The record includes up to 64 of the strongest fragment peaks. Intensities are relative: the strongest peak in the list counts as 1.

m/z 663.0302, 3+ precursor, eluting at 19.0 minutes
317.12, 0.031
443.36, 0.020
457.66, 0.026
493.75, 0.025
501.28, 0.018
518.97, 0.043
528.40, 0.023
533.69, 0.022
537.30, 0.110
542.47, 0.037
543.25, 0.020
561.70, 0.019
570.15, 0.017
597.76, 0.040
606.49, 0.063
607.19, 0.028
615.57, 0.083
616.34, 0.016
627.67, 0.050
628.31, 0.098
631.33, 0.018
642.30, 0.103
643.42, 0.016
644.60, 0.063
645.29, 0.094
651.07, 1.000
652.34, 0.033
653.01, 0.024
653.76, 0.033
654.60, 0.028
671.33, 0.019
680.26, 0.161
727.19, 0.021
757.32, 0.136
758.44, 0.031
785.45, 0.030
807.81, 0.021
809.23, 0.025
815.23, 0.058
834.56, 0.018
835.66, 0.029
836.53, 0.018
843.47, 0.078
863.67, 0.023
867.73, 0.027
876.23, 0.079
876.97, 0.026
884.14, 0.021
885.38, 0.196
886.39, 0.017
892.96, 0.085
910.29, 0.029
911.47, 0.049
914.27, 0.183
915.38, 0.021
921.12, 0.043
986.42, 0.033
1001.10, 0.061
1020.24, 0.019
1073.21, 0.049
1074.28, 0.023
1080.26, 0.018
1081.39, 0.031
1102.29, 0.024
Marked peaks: 317.12 = y3, 628.31 = y6, 757.32 = y7, 885.38 = y8, 986.42 = y9, 537.30 = y10 2+, 807.81 = y16 2+, 843.47 = y17 2+, 892.96 = y18 2+, 815.23 = b9, 914.27 = b10, 457.66 = b10 2+, 1102.29 = b12, 615.57 = b13 2+, 785.45 = b16 2+, 727.19 = b8-NH3, 680.26 = b14 2+ or y13 2+, 758.44 = y7 isotope, 886.39 = y8 isotope, 915.38 = b10 isotope
Plausible peptides:
  TTVAAKGDAVSTQEPITVAK [firm, 99%]
PTMs: none
Molecular formula: C85H147N23O31
Explained intensity: 37%
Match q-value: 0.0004
Protein match: serine-type D-Ala-D-Ala carboxypeptidase (C8U37_1134, A0A2T5IIE6)
Protein positions: 310-329
Taxon: Trichococcus patagoniensis
Measured neutral mass: 1986.069 Da
Residues the ladder does not order: A5-A9, P15-I16, V18-K20

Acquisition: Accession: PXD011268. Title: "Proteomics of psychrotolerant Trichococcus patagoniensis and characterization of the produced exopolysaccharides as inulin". The sample was prepared from Trichococcus patagoniensis. Recorded for this sample: strain: DSM 18806T; material: cells; treatment: growth at 30 °C; extract: French press lysate, in-gel tryptic digest; fraction: gel slice b. The peptides result from digestion with trypsin. Tandem mass spectra were obtained on LTQ Orbitrap by means of CID fragmentation. Expect fragment mass errors of up to 0.5 m/z.